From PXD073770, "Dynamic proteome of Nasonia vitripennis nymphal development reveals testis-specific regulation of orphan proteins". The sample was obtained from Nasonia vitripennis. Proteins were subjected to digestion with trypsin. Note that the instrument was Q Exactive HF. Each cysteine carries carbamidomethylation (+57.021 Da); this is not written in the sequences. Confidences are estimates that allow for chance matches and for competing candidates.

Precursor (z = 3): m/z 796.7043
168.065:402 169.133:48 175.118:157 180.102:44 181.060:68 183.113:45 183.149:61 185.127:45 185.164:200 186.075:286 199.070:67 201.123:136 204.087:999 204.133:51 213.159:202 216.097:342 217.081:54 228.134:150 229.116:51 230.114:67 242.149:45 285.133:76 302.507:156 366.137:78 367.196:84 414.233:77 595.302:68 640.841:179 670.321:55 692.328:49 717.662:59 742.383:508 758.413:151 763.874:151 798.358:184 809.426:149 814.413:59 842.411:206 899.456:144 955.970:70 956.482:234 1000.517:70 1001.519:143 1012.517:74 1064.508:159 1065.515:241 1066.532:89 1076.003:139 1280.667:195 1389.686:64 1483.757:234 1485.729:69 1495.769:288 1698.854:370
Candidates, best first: {"SQPLN[Glycan:HexNAc2Hex3]FTIEVYGK": "90%"}
Error: +0.8 ppm; Intensity explained: 48%; Taxon: Nasonia vitripennis; Measured neutral mass: 2387.091 Da; Order not fixed by the main ion series: S1-Q2, P3-F6, T7-I8, E9-V10, G12-K13
Labelled peaks:
mz,ion
168.07,HexNAc-2H2O oxonium
186.08,HexNAc-H2O oxonium
199.07,b2-NH3+
201.12,EV-CO internal
204.09,HexNAc oxonium
204.13,y2+
216.10,b2+
228.13,LN internal
229.12,EV internal
366.14,HexHexNAc oxonium
367.20,y3+
595.30,y5+
640.84,y11++
670.32,b6-NH3+
809.43,y7+
1012.52,b9-H2O+
1280.67,y11+
1495.77,Y0+
1698.85,Y1+